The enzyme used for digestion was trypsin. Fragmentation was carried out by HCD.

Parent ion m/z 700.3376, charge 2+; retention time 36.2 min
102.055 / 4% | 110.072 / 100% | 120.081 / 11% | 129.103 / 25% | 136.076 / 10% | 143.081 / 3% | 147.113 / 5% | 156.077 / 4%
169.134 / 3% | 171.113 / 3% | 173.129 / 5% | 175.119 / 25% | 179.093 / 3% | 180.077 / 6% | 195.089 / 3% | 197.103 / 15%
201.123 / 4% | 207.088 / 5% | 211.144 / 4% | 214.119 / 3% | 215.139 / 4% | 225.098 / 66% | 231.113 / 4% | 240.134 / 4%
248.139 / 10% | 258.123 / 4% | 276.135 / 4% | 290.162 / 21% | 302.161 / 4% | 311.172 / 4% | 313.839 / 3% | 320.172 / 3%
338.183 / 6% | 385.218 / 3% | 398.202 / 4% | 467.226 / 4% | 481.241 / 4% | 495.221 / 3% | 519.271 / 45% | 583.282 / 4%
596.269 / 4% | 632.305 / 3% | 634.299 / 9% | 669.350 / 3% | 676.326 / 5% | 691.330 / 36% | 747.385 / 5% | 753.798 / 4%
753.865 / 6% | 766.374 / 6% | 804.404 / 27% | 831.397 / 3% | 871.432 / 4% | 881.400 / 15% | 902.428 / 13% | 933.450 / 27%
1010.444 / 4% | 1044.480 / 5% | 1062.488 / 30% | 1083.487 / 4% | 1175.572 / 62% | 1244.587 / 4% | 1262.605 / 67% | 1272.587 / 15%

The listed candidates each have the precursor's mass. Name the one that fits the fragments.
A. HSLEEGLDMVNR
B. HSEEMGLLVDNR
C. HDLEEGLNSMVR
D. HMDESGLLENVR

A.

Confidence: very high, 99%
Ion assignments:
immonium E 102.06
immonium H 110.07
internal GL 171.11
internal SL-CO 173.13
y1 175.12
a2 197.10
internal SL 201.12
b2-H2O 207.09
internal VN 214.12
b2 225.10
b3-H2O 320.17
b3 338.18
b4 467.23
y4 519.27
b5 596.27
y5 634.30
parent-H2O++ 691.33
y6 747.39
b7 766.37
y7 804.40
b8 881.40
y8 933.45
y9-H2O 1044.48
y9 1062.49
y10 1175.57
y11-H2O 1244.59
y11 1262.61